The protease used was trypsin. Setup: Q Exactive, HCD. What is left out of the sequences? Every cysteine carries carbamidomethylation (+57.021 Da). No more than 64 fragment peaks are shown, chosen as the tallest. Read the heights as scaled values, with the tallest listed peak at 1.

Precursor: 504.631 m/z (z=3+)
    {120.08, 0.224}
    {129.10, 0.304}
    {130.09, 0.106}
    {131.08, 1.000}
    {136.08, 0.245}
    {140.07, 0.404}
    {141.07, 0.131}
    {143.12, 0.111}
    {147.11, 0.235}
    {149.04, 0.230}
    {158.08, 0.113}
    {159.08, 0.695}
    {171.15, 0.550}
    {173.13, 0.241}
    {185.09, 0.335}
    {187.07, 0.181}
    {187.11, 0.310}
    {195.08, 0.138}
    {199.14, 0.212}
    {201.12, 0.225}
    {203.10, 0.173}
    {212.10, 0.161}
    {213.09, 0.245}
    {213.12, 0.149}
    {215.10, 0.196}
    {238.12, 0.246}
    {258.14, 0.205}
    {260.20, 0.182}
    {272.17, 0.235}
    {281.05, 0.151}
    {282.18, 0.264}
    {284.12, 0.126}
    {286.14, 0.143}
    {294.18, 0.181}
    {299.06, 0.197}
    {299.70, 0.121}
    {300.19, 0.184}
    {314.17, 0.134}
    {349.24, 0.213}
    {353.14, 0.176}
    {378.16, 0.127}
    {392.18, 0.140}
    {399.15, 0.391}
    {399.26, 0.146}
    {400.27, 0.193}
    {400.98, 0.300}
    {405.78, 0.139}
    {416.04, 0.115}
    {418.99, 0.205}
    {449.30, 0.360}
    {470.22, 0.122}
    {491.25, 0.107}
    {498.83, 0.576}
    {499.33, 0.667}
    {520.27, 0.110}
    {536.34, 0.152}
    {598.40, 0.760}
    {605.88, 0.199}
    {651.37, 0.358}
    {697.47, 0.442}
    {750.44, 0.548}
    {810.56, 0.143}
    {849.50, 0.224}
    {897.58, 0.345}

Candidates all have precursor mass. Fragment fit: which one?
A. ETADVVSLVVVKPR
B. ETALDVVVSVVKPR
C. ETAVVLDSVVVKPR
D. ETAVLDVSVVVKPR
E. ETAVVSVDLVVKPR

The peptide is ETADVVSLVVVKPR (A). Counting the matched b and y ions gives 13 for A, 6 for B, 8 for C, 8 for D and 6 for E.

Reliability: secure, 99%
Identified fragments:
* 598.40 = y5
* 499.33 = y4
* 498.83 = y9^2+
* 697.47 = y6
* 399.15 = b4-H2O
* 449.30 = y8^2+
* 897.58 = y8
* 282.18 = int VSL-H2O
* 213.09 = b2-H2O
* 272.17 = y2
* 349.24 = y6^2+
* 605.88 = y11^2+
* 400.27 = y3
* 300.19 = int VSL
* 203.10 = a2
* 399.26 = int VVSL
* 286.14 = int ADV
* 810.56 = y7
* 405.78 = y7^2+
* 314.17 = int DVV
* 284.12 = b3-H2O
* 299.70 = y5^2+